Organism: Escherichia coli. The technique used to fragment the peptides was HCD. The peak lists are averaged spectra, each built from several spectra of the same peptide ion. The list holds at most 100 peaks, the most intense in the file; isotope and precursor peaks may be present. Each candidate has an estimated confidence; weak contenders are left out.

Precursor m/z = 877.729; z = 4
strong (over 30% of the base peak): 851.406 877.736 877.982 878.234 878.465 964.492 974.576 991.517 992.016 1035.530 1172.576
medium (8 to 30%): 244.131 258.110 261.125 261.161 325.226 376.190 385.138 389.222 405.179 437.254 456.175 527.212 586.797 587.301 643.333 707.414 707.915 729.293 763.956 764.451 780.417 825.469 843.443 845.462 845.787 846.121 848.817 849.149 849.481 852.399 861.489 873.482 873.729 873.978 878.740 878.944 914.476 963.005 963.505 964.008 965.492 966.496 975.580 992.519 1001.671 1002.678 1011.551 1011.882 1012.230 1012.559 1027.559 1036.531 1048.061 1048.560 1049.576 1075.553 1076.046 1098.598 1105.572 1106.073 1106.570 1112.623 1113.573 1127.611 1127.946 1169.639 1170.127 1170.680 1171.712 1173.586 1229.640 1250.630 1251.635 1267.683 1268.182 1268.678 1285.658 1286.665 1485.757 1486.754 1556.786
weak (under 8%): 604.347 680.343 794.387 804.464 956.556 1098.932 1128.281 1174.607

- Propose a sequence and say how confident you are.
  KSFLGATVGLPVKDLGPASLAAELHAIGNGADYVR
Assignment confidence: 0.99

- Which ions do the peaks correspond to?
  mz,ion
437.254,y3
680.343,y6
794.387,y7
851.406,y8
964.492,y9
1035.530,y10
1172.576,y11
586.797,y11++
1285.658,y12
643.333,y12++
1485.757,y14
1556.786,y15
914.476,y18++
963.005,y19++
991.517,y20++
1048.061,y21++
1105.572,y22++
1267.683,y25++
845.462,y25+++
1011.551,y31+++
604.347,b6
804.464,b8
861.489,b9
974.576,b10
707.414,b14++
763.956,b15++
848.817,b26+++
956.556,b10-H2O
873.482,p-NH3++++
877.736,p++++
244.131,KD internal
261.161,FL internal
325.226,PVK internal
389.222,FLGA internal
587.301,y11++ 13C
707.915,b14++ 13C
764.451,b15++ 13C
845.787,y25+++ 13C
846.121,y25+++ 13C2
849.149,b26+++ 13C
849.481,b26+++ 13C2
852.399,y8 13C
873.729,p-NH3++++ 13C
873.978,p-NH3++++ 13C2
877.982,p++++ 13C
878.234,p++++ 13C2
963.505,y19++ 13C
964.008,y19++ 13C2
965.492,y9 13C
966.496,y9 13C2
975.580,b10 13C
992.016,y20++ 13C
992.519,y20++ 13C2
1011.882,y31+++ 13C
1012.230,y31+++ 13C2
1012.559,y31+++ 13C3
1036.531,y10 13C
1048.560,y21++ 13C
1106.073,y22++ 13C
1106.570,y22++ 13C2
1173.586,y11 13C
1174.607,y11 13C2
1268.182,y25++ 13C
1268.678,y25++ 13C2
1286.665,y12 13C
1486.754,y14 13C

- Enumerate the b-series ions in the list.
  b6, b8, b9, b10, b14, b15 and b26.